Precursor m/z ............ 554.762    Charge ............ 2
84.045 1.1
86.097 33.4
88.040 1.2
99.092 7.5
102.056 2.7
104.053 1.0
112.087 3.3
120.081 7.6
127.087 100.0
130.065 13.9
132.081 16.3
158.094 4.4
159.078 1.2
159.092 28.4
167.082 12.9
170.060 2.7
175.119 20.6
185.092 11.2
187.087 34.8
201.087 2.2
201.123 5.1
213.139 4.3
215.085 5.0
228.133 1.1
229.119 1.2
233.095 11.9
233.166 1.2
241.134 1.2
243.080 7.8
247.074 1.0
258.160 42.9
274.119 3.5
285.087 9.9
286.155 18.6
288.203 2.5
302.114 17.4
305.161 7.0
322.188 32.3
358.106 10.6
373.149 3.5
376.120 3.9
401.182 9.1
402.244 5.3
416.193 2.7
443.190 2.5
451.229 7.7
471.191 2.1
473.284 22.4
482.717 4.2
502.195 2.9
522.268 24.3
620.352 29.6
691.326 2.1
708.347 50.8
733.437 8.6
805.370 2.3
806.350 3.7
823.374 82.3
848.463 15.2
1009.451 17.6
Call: VWDWAEFR
Match probability: 0.90
Lower-ranked matches: -
Modifications: none
Chemical formula: C54H69N13O13
Calculated mass: 1107.5138 Da
Matched intensity: 50%
Bonds covered: 7 of 7
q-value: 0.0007
Observed mass: 1107.509 Da
Stretches of unproven order: none
Fragment ions: y6 (823.374), y5 (708.347), a2 (258.160), y2 (322.188), imm(W) (159.092), y4 (522.268), y1 (175.119), b2 (286.155), y7 (1009.451), int. WD (302.114), b3 (401.182), y3 (451.229), imm(F) (120.081), y2-17 (305.161), y1-17 (158.094), y6-17 (806.350), int. DWA (373.149), int. WD-28 (274.119), imm(R-17) (112.087), int. DWAE (502.195), imm(E) (102.056), y6-18 (805.370), int. AE (201.087), y5-17 (691.326), imm(D) (88.040), imm(E-18) (84.045)

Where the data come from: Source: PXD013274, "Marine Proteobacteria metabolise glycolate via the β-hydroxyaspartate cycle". The sample analysed here came from Paracoccus denitrificans PD1222. Sample details: strain: PD1222; material: cells; time: mid-exponential phase; extract: SDS lysate, tryptic peptides (SP3). Digestion: trypsin. Mass spectrometer: Q Exactive.